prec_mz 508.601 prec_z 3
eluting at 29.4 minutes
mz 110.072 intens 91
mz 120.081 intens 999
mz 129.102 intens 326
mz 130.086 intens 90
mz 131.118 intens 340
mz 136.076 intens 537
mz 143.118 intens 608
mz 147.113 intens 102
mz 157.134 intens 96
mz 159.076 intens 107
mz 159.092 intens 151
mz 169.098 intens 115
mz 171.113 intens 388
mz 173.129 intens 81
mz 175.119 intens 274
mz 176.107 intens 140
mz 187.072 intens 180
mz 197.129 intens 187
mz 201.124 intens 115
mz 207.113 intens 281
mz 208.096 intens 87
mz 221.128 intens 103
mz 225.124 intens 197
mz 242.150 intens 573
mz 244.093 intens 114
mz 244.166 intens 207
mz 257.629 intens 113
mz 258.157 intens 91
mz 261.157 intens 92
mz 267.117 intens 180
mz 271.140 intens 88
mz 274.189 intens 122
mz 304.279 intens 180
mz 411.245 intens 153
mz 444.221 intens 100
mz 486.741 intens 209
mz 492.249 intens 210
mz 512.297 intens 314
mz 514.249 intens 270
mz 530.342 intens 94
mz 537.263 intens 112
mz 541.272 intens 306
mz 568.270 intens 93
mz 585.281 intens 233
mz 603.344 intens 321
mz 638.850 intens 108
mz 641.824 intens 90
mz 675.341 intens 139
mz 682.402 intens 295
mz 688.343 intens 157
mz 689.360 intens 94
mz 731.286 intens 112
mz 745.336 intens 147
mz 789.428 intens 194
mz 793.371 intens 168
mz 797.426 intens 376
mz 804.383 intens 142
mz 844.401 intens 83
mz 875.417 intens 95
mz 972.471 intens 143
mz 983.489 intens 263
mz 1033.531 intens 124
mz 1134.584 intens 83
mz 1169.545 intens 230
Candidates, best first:
1) LQIGEGEDGLTHVR, probability 0.99
Modifications: none | Formula: C64H106N20O23 | Matched intensity: 29% | Bond coverage: 9 of 13 | Protein's organism: Toxoplasma gondii | Measured neutral mass: 1522.781 Da | Residues the ladder does not order: L1-Q2, G4-E5, G6-E7, G9-L10
Ions assigned: 110.072 -> imm(H) | 175.119 -> y1 | 225.124 -> b2-NH3 | 242.150 -> b2 | 244.093 -> internal-GEG | 274.189 -> y2 | 411.245 -> y3 | 492.249 -> y9++ | 512.297 -> y4 | 585.281 -> y11++ | 641.824 -> y12++ | 675.341 -> b13++ | 682.402 -> y6 | 797.426 -> y7 | 983.489 -> y9 | 1169.545 -> y11

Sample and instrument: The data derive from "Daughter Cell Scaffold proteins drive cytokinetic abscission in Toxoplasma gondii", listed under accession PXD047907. The sample originates from Toxoplasma gondii GT1. Conditions of this sample: material: tachyzoites. Protease: trypsin. MS/MS acquired on Q Exactive.